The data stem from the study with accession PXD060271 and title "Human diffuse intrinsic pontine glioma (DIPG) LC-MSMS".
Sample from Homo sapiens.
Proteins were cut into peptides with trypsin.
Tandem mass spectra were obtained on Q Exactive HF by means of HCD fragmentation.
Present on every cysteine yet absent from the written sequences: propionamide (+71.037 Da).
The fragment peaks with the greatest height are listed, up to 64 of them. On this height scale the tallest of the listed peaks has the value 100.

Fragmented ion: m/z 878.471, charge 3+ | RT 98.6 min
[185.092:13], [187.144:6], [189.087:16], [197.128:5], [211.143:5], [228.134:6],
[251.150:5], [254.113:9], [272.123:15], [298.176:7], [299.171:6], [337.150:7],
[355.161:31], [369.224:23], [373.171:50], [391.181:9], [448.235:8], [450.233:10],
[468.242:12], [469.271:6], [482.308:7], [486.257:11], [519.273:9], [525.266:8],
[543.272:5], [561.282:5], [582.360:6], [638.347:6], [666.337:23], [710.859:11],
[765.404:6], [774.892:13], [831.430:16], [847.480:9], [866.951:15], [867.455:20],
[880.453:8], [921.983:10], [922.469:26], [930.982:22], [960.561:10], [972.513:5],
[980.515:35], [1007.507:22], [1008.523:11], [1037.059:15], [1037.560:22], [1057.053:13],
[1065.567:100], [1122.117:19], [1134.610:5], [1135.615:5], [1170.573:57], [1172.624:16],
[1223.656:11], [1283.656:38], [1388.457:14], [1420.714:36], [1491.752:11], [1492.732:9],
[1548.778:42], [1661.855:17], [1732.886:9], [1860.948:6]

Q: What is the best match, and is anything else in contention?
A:
#1 STTTIGLVQALGAHLYQNVFACVR - confident, 99%

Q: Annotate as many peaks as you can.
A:
189.087 b2
228.134 internal VQ
251.150 internal HL
272.123 b3-18
299.171 internal VQA
373.171 b4-18
391.181 b4
448.235 y3
486.257 b5-18
519.273 y4
543.272 b6-18
561.282 b6
666.337 y5
710.859 y11^2
765.404 y6
774.892 y13^2
831.430 y14^2
866.951 y15^2
867.455 y15^2 iso1
922.469 y16-17^2
930.982 y16^2
980.515 y17^2
1007.507 y8
1037.059 y18^2
1037.560 y18^2 iso1
1057.053 y19-17^2
1065.567 y19^2
1122.117 y20^2
1170.573 y9
1172.624 y21^2
1283.656 y10
1420.714 y11
1491.752 y12
1548.778 y13
1661.855 y14
1732.886 y15
1860.948 y16

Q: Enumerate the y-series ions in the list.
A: y3, y4, y5, y6, y8, y9, y10, y11, y12, y13, y14, y15, y16, y17, y18, y19, y20 and y21.

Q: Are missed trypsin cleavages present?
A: The peptide contains none.

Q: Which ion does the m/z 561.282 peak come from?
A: The identity of the m/z 561.282 peak is b6: the first 6 residues (STTTIG), charge 1+.

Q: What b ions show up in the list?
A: b2, b4 and b6.